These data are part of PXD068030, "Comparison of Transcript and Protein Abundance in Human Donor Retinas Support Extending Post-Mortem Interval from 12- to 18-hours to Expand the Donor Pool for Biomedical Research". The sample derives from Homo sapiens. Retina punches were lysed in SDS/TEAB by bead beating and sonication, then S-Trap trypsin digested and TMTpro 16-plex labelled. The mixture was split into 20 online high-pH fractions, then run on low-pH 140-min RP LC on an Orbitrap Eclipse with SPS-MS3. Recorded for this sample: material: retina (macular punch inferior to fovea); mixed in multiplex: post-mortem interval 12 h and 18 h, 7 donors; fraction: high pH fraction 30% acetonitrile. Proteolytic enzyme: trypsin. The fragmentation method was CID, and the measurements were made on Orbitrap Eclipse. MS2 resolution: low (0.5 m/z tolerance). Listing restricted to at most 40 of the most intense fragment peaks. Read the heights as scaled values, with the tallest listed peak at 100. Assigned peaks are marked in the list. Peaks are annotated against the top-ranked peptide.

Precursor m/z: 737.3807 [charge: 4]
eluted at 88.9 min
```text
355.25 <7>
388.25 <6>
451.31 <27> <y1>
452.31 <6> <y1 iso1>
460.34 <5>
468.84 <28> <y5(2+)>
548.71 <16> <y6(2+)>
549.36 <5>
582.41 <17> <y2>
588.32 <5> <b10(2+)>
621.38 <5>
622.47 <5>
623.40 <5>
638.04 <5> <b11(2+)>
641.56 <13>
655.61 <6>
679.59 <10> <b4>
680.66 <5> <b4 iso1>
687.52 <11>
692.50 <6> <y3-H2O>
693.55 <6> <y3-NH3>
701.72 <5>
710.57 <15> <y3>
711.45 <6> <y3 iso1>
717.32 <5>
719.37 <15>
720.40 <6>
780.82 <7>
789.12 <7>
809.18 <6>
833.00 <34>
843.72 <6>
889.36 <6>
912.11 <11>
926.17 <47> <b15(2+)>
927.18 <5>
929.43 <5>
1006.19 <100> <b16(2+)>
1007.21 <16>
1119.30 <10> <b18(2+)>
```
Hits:
#1 [+304.2071]-DGSDGAALLAVIHYYC[+57.0215]PEQMK[+304.2071], 0.90
Modified residues: a TMTpro tag on the N-terminus, carbamidomethylation on C16 and a TMTpro tag on K21
Elemental formula: C118[13C]14H206N28[15N]4O39S2
Calculated monoisotopic mass: 2945.4912 Da
Bonds covered: 8 of 20
Protein's organism: Homo sapiens
Precursor neutral mass: 2945.494 Da